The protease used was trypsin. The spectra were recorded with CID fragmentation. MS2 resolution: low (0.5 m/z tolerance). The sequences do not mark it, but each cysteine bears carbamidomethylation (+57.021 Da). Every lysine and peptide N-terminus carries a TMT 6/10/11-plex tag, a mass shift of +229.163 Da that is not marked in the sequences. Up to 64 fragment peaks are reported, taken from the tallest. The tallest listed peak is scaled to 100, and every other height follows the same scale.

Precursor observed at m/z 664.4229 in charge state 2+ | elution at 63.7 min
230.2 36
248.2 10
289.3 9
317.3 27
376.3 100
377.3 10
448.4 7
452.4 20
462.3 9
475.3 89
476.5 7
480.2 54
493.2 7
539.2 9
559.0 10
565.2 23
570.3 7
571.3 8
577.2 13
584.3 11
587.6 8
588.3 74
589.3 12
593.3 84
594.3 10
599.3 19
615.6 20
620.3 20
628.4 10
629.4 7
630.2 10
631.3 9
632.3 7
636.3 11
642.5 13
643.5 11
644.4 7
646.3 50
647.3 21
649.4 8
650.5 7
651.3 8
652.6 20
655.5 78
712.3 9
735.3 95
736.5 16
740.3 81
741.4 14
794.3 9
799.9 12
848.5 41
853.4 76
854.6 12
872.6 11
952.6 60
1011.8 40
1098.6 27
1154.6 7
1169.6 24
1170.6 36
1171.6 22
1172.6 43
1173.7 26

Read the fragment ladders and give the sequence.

In neutral form, the 2+ precursor at m/z 664.4229 has a mass of 1326.831 Da.

The y series goes from the C-terminus, and its starting value is water plus a proton (19.018):
y1 376.3: +357.3 = K(+229.16)
y2 475.3: +99.0 = V
y3 588.3: +113.0 = L/I
y4 735.3: +147.0 = F
y5 848.5: +113.2 = L/I
y6 1011.8: +163.3 = Y
Taking the last y ion from MH+ leaves 316.0 = S with the terminal +229.16

b series | from N-terminus | start H+ (1.007):
b1 317.3: +316.3 = S with the terminal +229.16
b2 480.2: +162.9 = Y
b3 593.3: +113.1 = L/I
b4 740.3: +147.0 = F
b5 853.4: +113.1 = L/I
b6 952.6: +99.2 = V
Beyond the last b ion, up to the whole peptide (MH+, less water): 357.2 = K(+229.16)

For the matched peptide, SYLFIVK, the calculated mass is 1326.832 Da. The mass differences alone cannot distinguish L from I.

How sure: near certain
Fragment ions: a1 (289.3) | b1 (317.3) | y1 (376.3) | y1 13C (377.3) | b2-H2O (462.3) | y2 (475.3) | y2 13C (476.5) | b2 (480.2) | a3 (565.2) | y3-H2O (570.3) | y3-NH3 (571.3) | y3 (588.3) | y3 13C (589.3) | b3 (593.3) | b3 13C (594.3) | prec-H2O^2 (655.5) | y4 (735.3) | y4 13C (736.5) | b4 (740.3) | b4 13C (741.4) | y5 (848.5) | b5 (853.4) | b6 (952.6) | y6 (1011.8)